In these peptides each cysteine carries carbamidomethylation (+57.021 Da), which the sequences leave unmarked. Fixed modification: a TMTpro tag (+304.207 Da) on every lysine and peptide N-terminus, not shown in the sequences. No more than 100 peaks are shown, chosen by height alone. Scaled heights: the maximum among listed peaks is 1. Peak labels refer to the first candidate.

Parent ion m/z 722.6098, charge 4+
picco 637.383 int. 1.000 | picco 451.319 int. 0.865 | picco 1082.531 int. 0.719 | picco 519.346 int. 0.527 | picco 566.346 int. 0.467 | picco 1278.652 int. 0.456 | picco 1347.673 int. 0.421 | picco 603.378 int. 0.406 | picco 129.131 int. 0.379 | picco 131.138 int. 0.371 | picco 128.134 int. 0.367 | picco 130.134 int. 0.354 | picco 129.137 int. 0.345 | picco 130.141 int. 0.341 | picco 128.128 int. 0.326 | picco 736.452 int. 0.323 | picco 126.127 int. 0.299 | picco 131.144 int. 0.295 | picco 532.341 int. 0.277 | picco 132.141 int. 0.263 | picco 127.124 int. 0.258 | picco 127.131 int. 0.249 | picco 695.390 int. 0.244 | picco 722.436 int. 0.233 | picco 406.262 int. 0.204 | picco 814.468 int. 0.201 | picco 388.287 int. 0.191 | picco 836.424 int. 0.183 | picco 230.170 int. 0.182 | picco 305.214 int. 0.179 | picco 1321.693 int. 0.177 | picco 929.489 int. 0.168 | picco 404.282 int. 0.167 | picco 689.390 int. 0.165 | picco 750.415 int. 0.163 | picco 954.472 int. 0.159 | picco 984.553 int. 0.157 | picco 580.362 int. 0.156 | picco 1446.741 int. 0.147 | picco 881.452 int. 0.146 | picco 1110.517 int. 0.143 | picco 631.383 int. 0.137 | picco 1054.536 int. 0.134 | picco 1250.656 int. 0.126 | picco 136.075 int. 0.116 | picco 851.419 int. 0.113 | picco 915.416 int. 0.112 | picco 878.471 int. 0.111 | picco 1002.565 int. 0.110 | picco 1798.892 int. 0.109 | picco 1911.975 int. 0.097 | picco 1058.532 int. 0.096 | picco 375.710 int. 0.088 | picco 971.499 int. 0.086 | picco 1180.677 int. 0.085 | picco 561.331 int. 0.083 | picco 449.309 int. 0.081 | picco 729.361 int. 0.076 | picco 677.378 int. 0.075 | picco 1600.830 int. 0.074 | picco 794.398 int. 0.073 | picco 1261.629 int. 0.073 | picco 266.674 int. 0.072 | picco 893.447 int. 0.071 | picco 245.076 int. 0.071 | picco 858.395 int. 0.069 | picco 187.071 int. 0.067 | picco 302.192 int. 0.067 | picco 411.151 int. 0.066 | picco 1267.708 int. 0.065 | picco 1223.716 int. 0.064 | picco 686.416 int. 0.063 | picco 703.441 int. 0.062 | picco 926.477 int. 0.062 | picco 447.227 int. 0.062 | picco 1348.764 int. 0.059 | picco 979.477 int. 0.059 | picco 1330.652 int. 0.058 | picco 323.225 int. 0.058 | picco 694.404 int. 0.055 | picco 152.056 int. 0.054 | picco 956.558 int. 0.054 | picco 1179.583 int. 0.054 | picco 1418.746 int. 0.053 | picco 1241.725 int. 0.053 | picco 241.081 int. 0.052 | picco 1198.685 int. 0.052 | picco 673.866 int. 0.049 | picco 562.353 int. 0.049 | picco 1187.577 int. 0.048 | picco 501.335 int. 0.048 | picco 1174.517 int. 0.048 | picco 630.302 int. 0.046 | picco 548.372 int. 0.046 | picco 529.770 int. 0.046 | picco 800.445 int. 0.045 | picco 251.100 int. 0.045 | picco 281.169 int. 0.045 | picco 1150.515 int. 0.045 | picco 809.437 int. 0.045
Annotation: reporter (126.127), reporter (127.124), reporter (127.131), reporter (128.128), reporter (128.134), reporter (129.131), reporter (129.137), reporter (130.134), reporter (130.141), reporter (131.138), reporter (131.144), reporter (132.141), tag ion (305.214), b1 (404.282), y1 (451.319), b2 (532.341), y2-H2O (562.353), y2 (580.362), b3 (603.378), y3-NH3 (677.378), b4-CH4SO (686.416), y3 (694.404), b4 (750.415), y4 (809.437), b5-CH4SO (814.468), int. S[Phospho]EKE (858.395), b5 (878.471), y7-H2O (1150.515), y8 (1600.830), y10-H3PO4 (1798.892), y11-H3PO4 (1911.975)
Proposed peptide: VQAM[Oxidation]QIS[Phospho]EKEDDDNEK, 0.99
Chemical formula: C99[13C]21H199N24[15N]6O46PS
Error: -1.3 ppm
Backbone bonds with an ion: 10 of 15
Observed mass: 2886.410 Da
Residues whose order the peaks leave open: I6-E8, K9-D12

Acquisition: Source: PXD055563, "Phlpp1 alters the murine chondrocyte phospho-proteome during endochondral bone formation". Derived from Mus musculus. Digestion: trypsin. Instrument | Orbitrap Fusion Lumos.